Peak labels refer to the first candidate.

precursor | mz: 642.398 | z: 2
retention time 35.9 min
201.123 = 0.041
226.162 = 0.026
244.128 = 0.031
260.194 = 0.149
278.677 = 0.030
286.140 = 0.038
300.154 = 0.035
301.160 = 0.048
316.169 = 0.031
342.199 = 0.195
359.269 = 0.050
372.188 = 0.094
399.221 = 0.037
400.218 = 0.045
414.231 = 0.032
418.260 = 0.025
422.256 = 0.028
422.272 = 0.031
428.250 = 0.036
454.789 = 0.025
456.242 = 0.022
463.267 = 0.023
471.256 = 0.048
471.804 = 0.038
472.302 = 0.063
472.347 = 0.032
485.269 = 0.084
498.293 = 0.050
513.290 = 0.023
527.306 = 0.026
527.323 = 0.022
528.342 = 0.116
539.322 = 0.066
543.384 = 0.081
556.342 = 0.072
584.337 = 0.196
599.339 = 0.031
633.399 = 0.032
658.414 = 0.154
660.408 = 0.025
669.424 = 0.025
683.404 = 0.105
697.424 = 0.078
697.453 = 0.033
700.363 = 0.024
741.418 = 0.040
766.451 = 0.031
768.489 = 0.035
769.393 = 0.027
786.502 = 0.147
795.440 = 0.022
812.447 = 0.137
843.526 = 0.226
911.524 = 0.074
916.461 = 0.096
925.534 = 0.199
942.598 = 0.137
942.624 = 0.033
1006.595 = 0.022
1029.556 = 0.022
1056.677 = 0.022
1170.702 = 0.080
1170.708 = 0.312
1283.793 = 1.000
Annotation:
y2 260.19
y3 359.27
y4 472.35
y5 543.38
y6 658.41
y7 786.50
y8 843.53
y8(2+) 422.27
y9 942.60
y9(2+) 471.80
y10(2+) 528.34
y11 1170.71
b3 342.20
b5 498.29
b7 741.42
b8 812.45
b9 925.53
b9(2+) 463.27
y7-H2O 768.49
b8-NH3 795.44
b10-H2O 1006.60
a2 201.12
p-H2O(2+) 633.40
p 1283.79
internal-KD 244.13
internal-DAI 300.15
internal-GKDA 372.19
internal-DAIV 399.22
internal-VGKD 400.22
internal-KDAI 428.25
Possible identities:
1. IDLVGKDAIVLK | confident
Modified residues: none; Molecular formula: C59H106N14O17; Theoretical neutral mass: 1282.7860 Da; Matched intensity: 69%; Neutral mass: 1282.781 Da; Residues the ladder does not order: L11-K12

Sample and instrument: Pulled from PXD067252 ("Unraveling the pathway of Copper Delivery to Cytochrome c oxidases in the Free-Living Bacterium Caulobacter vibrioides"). The biological source of the sample is Caulobacter vibrioides NA1000. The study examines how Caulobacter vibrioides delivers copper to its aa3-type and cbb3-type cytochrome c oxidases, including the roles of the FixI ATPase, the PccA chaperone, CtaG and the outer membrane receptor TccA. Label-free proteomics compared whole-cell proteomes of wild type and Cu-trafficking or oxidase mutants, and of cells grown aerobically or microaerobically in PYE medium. Sample details: strain: NA1000; material: whole cells. The proteins had been digested by trypsin. Recorded on timsTOF Pro.